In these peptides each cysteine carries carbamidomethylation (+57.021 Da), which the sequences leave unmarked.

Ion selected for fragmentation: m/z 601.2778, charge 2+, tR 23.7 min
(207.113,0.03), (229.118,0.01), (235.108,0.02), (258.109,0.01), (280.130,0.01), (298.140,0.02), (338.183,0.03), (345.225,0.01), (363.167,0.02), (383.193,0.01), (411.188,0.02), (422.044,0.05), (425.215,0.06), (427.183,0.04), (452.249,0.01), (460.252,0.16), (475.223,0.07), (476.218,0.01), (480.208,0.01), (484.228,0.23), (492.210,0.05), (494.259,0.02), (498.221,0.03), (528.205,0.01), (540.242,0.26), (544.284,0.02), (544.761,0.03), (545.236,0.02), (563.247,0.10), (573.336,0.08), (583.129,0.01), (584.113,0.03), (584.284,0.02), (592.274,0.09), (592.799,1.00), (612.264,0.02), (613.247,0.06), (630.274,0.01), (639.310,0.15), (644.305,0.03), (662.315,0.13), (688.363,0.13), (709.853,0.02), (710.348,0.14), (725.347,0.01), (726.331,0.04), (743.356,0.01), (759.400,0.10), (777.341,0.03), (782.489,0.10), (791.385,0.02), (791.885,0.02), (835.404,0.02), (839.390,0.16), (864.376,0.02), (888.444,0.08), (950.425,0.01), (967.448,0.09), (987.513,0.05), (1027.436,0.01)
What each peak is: 207.113 is a2, 235.108 is b2, 258.109 is int(QE), 338.183 is y2, 363.167 is b3, 425.215 is y3, 475.223 is y8-18^2+, 476.218 is int(FQEA), 484.228 is y8^2+, 492.210 is b4, 540.242 is y4, 545.236 is b5-18, 563.247 is b5, 592.274 is precursor-18^2+, 639.310 is y5, 644.305 is b6-18, 662.315 is b6, 710.348 is y6, 777.341 is b7, 839.390 is y7, 864.376 is b8, 950.425 is y8-17, 967.448 is y8, 1027.436 is b9
Match: SFQEAVDSYR
Estimated confidence: 99%
Elemental formula: C52H76N14O19
Calculated monoisotopic mass: 1200.5411 Da
Precursor error: -0.1 ppm
Matched intensity: 44%
Bonds covered: 8 of 9
Taxon: Staphylococcus aureus
Precursor neutral mass: 1200.541 Da
Residues the ladder does not order: S1-F2

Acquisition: Species sampled: Staphylococcus aureus. Sample details: strain: USA300 JE2; material: cells; medium: tryptic soy agar with 100 mM MgCl2; time: 24 h growth; extract: streptavidin enrichment of probe-labelled proteins. Cleavage enzyme: trypsin. Mass spectrometer: LTQ Orbitrap. Fragmentation method: CID.